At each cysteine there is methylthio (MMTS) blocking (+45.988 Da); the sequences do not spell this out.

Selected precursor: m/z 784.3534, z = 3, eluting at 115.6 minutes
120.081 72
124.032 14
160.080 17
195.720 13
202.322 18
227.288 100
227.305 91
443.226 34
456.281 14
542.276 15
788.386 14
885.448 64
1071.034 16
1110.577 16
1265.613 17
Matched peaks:
788.386 y7
885.448 y8 +P
443.226 y8++
120.081 Imm-F
First choice: MTLGYCFIEFNTPQEAQNAK - weak
Observed mass: 2350.038 Da

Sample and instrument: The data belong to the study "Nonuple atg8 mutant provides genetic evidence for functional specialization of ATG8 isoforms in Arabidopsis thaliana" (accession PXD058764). Taxonomy: Arabidopsis thaliana. Experimental condition: strain: Col-0; material: seedlings, 7-day-old; extract: streptavidin pull-down of biotinylated proteins, on-bead trypsin digest. The digesting enzyme was trypsin. Fragmentation was carried out by HCD, with Orbitrap Exploris 480 as the instrument.